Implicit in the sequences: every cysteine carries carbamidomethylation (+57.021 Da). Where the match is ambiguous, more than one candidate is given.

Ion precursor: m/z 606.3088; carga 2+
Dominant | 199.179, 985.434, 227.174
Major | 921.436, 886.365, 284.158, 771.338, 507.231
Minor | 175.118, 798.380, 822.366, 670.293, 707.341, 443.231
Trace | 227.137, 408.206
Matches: {"IIVDTYGGMSR": "high"}
Monoisotopic mass: 1210.6016 Da; Cleavages seen: 6 of 10; Residues the ladder does not order: G7-S10
Matched peaks:
| m/z | ion |
|---|---|
| 175.118 | y1 |
| 199.179 | a2 |
| 227.174 | b2 |
| 507.231 | y5 |
| 670.293 | y6 |
| 771.338 | y7 |
| 886.365 | y8 |
| 985.434 | y9 |

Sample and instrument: Digested with trypsin. Mass spectrometer: Q Exactive.